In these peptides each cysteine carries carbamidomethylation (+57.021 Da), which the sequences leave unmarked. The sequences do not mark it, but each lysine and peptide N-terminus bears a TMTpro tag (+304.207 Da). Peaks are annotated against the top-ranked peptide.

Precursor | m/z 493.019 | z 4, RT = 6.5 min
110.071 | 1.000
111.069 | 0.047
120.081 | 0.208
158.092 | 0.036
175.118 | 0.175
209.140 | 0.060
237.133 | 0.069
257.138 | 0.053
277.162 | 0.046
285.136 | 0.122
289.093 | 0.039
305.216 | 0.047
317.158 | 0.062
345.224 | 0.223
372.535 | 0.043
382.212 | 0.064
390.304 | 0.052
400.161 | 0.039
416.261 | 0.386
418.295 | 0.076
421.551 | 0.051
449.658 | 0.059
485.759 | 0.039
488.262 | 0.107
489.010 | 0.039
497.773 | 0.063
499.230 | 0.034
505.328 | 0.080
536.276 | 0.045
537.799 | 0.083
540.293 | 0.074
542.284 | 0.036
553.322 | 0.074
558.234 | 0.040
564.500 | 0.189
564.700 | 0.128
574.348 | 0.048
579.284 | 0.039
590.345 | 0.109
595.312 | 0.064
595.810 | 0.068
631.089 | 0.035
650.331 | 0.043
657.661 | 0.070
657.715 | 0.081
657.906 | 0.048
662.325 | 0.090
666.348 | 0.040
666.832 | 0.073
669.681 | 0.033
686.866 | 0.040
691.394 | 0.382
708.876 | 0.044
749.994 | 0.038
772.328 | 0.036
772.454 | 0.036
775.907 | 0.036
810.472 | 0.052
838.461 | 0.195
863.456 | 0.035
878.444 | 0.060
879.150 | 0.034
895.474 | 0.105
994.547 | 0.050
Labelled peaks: {"175.118": "y1", "345.224": "y3", "416.261": "y4", "553.322": "y5", "277.162": "y5(2+)", "895.474": "y8", "994.547": "y9", "497.773": "y9(2+)", "418.295": "b1", "505.328": "b2", "691.394": "b4", "838.461": "b5", "488.262": "b6(2+)", "537.799": "b7(2+)", "595.312": "b8(2+)", "708.876": "b10(2+)", "542.284": "b12(3+)", "158.092": "y1-17", "650.331": "y6-17", "382.212": "y7-17(2+)", "878.444": "y8-17", "390.304": "a1", "810.472": "a5", "209.140": "internal-HV-28", "237.133": "internal-HV", "257.138": "internal-FH-28", "285.136": "internal-FH", "400.161": "internal-DFH", "499.230": "internal-DFHV", "110.071": "immonium H", "120.081": "immonium F", "305.216": "tag ion", "595.810": "b8(2+) 13C"}
Best match: ISADFHVDLNHAAVR
Reliability: very strong
Other possibilities: none in contention
Mods: only the fixed ones | Explained intensity: 70% | Bond coverage: 11 of 14 | From protein: Dedicator of cytokinesis protein 10 (DOCK10, Q96BY6) | Location: 438-452 | Taxon: Homo sapiens

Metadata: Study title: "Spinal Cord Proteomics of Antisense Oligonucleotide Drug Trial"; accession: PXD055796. The specimen is from Homo sapiens. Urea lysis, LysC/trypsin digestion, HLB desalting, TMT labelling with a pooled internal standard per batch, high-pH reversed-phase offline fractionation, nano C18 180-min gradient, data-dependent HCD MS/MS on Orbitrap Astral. Sample conditions: run type: fraction series; material: spinal cord tissue; extract: high-pH reversed-phase peptide fraction; fraction: 86. Protein cleavage by trypsin. Acquisition details: instrument Orbitrap Astral, fragmentation HCD.